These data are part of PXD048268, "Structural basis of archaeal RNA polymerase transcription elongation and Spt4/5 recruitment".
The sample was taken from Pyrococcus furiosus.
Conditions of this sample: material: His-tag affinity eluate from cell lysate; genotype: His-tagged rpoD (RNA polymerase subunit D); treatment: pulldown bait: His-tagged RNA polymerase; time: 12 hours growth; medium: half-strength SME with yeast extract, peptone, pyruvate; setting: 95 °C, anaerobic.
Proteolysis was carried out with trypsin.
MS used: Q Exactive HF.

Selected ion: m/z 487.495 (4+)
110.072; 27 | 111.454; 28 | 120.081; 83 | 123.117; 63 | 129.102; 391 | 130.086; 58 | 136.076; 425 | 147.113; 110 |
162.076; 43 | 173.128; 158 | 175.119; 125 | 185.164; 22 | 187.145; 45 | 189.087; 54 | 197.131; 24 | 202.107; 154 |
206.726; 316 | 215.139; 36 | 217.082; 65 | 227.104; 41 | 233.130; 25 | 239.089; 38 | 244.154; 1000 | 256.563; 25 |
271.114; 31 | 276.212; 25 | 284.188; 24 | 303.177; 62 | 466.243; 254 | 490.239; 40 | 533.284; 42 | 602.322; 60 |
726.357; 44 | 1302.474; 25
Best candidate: SEKYKDVEIEPYYQR
ID confidence: 90%
Intensity explained: 27%
Bonds covered: 6 of 14
Protein's organism: Pyrococcus furiosus
Identified fragments:
immonium Y: 136.08
y1: 175.12
a2: 189.09
b2: 217.08
y2: 303.18
y3: 466.24
b8 2+: 490.24
y5: 726.36